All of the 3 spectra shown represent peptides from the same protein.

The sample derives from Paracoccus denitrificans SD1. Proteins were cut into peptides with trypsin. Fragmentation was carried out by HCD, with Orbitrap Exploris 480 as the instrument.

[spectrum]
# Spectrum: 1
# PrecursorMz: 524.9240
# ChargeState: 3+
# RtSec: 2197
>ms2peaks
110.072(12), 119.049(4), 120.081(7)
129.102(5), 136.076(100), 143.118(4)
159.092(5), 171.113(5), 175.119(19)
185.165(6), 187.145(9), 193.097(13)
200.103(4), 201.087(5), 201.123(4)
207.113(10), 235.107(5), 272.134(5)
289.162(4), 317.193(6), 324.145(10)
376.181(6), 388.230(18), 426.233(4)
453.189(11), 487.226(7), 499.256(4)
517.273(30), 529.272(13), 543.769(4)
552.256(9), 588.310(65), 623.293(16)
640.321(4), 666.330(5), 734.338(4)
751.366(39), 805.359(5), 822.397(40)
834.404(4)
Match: WHEVAQAYAEVNR
Assignment confidence: 99%
Assigned peaks: 136.076 [immonium Y] | 588.310 [y5] | 822.397 [b7] | 517.273 [y4] | 175.119 [y1] | 388.230 [y3] | 623.293 [b5] | 110.072 [immonium H] | 453.189 [b3] | 324.145 [b2] | 207.113 [internal-AY-CO] | 552.256 [b4] | 376.181 [b6²⁺] | 159.092 [immonium W] | 235.107 [internal-AY] | 272.134 [y2-NH3] | 805.359 [b7-NH3] | 201.087 [internal-AE] | 171.113 [internal-VA] | 143.118 [internal-VA-CO] | 289.162 [y2] | 200.103 [internal-AQ]

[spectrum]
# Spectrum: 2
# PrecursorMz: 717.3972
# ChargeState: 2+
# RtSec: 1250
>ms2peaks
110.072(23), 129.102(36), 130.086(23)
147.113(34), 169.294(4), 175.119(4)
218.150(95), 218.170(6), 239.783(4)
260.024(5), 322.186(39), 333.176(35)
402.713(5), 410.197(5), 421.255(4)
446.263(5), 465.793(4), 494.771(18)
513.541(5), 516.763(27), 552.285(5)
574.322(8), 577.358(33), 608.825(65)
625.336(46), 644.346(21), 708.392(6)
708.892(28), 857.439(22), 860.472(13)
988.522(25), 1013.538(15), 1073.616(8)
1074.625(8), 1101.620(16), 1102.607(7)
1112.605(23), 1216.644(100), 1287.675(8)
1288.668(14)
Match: ALHVRPGEQIDAK
Assignment confidence: 99%
Assigned peaks: 1216.644 [b11] | 218.150 [y2] | 608.825 [b11²⁺] | 625.336 [y11²⁺] | 322.186 [b3] | 129.102 [y1-H2O] | 333.176 [y3] | 147.113 [y1] | 577.358 [b5] | 708.892 [precursor-NH3²⁺] | 988.522 [b9] | 110.072 [immonium H] | 130.086 [y1-NH3] | 1112.605 [y10] | 857.439 [y8] | 644.346 [b12²⁺] | 494.771 [b9²⁺] | 1101.620 [b10] | 1013.538 [y9] | 860.472 [b8] | 1074.625 [a10 M+1] | 1287.675 [b12] | 1073.616 [a10] | 574.322 [y5] | 708.392 [precursor-H2O²⁺] | 446.263 [y4] | 421.255 [b4]

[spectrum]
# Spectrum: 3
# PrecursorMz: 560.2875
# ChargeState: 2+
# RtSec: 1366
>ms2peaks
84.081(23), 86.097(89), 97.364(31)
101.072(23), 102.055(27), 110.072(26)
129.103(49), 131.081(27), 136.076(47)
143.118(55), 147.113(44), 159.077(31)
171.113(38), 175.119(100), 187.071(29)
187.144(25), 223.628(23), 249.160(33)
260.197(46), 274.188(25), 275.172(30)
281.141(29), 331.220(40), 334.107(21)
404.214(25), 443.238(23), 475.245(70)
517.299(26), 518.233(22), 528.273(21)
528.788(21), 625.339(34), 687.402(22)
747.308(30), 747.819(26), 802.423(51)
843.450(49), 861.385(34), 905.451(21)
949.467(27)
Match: VAM[Oxidation]DAVIEAGK
Assignment confidence: 99%
Assigned peaks: 86.097 [immonium L/I] | 143.118 [a2] | 129.103 [y1-H2O] | 147.113 [y1] | 171.113 [b2] | 275.172 [y3] | 102.055 [immonium E] | 949.467 [y9] | 517.299 [y5] | 404.214 [y4] | 84.081 [immonium K-NH3] | 687.402 [y7] | 334.107 [internal-AM[Oxidation]D]

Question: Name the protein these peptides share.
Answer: Pyruvate carboxylase (Pden_4144, A1B9L4).

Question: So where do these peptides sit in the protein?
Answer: VAMDAVIEAGK (656-666), WHEVAQAYAEVNR (852-864), ALHVRPGEQIDAK (1125-1137).

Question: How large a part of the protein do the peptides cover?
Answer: 37/1144 residues (3%).